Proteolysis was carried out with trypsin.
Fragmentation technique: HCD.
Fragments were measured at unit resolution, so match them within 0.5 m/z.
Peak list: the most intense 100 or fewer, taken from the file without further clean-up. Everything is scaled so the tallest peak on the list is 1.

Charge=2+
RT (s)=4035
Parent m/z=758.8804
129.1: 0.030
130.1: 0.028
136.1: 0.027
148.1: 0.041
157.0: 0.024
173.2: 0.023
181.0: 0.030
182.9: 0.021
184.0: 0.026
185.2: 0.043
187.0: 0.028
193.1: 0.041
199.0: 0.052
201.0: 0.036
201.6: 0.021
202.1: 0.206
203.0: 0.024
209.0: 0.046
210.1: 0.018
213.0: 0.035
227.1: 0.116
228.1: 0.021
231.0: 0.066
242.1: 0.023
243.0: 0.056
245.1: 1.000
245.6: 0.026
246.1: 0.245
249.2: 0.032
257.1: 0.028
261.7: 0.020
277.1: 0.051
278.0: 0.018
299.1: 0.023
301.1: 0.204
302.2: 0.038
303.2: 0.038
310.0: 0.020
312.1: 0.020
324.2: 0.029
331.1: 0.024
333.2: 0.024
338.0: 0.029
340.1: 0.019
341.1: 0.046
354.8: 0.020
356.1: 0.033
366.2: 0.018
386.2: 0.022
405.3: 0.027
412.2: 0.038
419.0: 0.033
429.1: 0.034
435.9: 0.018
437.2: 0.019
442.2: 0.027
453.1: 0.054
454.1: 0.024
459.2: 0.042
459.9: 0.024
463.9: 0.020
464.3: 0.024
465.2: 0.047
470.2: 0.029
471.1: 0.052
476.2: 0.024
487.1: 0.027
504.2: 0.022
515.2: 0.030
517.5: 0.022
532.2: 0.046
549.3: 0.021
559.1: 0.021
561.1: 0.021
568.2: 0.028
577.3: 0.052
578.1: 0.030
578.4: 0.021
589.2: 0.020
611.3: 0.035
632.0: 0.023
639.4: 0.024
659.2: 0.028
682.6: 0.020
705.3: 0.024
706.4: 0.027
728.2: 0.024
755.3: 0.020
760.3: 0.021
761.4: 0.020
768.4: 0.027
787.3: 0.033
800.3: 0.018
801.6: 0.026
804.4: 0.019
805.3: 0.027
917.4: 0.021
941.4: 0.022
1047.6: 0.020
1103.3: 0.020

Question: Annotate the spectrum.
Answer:
  148.1 y1
  245.1 y2
  471.1 y4
  202.1 b2
  301.1 b3
  464.3 b4
  577.3 b5
  705.3 b6
  804.4 b7
  227.1 y2-H2O
  184.0 b2-H2O
  787.3 b7-NH3
  549.3 a5
  136.1 imm(Y)

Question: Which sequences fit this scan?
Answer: SNVYLQVLEPEPE, probability 99%

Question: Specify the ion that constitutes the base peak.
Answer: m/z 245.1 = y2; the last 2 residues (PE), charge 1+.

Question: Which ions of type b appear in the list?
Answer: b2, b3, b4, b5, b6 and b7.

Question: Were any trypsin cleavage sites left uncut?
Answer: No missed sites.

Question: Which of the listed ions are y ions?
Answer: y1, y2 and y4.